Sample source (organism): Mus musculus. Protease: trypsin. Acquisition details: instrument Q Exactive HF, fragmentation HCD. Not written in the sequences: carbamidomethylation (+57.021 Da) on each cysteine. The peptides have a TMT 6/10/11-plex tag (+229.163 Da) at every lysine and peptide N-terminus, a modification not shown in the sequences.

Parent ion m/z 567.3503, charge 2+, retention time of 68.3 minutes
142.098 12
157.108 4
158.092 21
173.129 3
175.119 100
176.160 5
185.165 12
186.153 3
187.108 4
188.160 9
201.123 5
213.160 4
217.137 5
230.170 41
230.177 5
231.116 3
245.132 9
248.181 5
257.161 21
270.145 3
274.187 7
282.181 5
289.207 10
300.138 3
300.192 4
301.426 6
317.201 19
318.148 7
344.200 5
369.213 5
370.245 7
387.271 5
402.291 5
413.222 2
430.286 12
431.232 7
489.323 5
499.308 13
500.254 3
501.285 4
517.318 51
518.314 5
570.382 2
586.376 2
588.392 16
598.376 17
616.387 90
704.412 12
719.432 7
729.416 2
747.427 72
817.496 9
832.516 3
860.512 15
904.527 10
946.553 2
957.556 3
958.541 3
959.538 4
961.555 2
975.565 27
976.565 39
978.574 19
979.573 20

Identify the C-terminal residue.
R (arginine).

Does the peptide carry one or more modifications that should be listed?
No modification to report.

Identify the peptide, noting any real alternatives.
SLSVMLVR [99%]

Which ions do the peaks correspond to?
y1-H2O = 157.11, y1-NH3 = 158.09, internal LS-CO = 173.13, y1 = 175.12, internal LV-CO = 185.17, internal SV = 187.11, internal LS = 201.12, internal LV = 213.16, internal ML-CO = 217.14, cleaved tag = 230.17, internal VM = 231.12, internal ML = 245.13, y2-NH3 = 257.16, y2 = 274.19, internal LSV-H2O = 282.18, a1 = 289.21, internal SVM-H2O = 300.14, internal LSV = 300.19, b1 = 317.20, internal SVM = 318.15, y6-NH3++ = 344.20, y3-NH3 = 370.25, y3 = 387.27, a2 = 402.29, b2 = 430.29, internal LSVM = 431.23, a3 = 489.32, b3-H2O = 499.31, y4-NH3 = 501.29, b3 = 517.32, y4 = 518.31, a4 = 588.39, b4-H2O = 598.38, b4 = 616.39, y6 = 704.41, a5 = 719.43, b5-H2O = 729.42, b5 = 747.43, y7 = 817.50, a6 = 832.52, b6 = 860.51

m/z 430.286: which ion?
The annotation at m/z 430.286 is b2, which stands for the first 2 residues (SL), charge 1+.

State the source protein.
Complement C1q tumor necrosis factor-related protein 4 (C1qtnf4, Q8R066), residues 88 to 95.